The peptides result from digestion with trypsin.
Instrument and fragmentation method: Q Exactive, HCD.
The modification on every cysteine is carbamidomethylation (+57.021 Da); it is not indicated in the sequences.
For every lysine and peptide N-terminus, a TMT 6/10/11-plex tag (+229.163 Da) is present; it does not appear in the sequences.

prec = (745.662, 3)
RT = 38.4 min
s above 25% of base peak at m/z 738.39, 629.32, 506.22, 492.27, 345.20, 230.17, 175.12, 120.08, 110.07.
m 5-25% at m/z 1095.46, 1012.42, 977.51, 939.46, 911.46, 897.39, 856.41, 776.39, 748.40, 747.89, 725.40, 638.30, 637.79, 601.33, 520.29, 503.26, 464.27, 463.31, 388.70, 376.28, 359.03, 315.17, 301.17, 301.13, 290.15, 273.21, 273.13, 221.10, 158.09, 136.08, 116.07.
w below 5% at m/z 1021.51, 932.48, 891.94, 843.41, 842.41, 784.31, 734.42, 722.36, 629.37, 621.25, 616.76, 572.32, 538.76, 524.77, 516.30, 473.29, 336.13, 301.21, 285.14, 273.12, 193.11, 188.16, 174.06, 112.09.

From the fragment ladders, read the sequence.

The precursor's neutral mass is 2233.964 Da, given m/z 745.662 and charge 3+.

In the y series, reading runs from the C-terminus and begins at water plus a proton (19.018):
y1 175.12: +156.10 = R
y2 290.15: +115.03 = D
y4 506.22: +216.07 = perhaps D + T, or E + S (order unknown)
y5 621.25: +115.03 = D
y6 784.31: +163.06 = Y
y7 897.39: +113.08 = L/I
y8 1012.42: +115.03 = D
How far from the last y ion to MH+? 1222.55 = an unresolved gap

b ladder, starting at 1.007 for a proton, read from the N-terminus:
b1 345.20: +344.19 = D with the terminal +229.16
b2 492.27: +147.07 = F
b3 629.32: +137.05 = H
b4 776.39: +147.07 = F
b5 939.46: +163.07 = Y

The complement of y 1012.42 lies 284.10 from b 939.46: perhaps H + M(+15.99) (order unknown)

What the steps support is DFHFY[284.10]DLYD[216.07]DR; they leave the rest open. Leu and Ile weigh the same, so both are written L.

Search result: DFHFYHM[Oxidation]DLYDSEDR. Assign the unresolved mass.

HM[Oxidation] weighs 284.094, for the gap of 284.10.
SE weighs 216.075, for the gap of 216.07.
Its calculated mass is 2233.958 Da, and the precursor gives 2233.964.

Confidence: 0.99
Peak identities: imm H 110.07; y1 175.12; b3 629.32; intact tag 230.17; b2 492.27; imm F 120.08; b1 345.20; y4 506.22; b3(2+) 315.17; y2 290.15; b4 776.39; a3 601.33; a2 464.27; b5 939.46; y7 897.39; imm Y 136.08; b4(2+) 388.70; a4 748.40; y9-CH4SO 1095.46; internal-YH 301.13; y1-NH3 158.09; y8 1012.42; a5 911.46; internal-YH-CO 273.13; imm R-NH3 112.09; internal-FH 285.14; y2-NH3 273.12; y6 784.31; b6(2+) 538.76; y5 621.25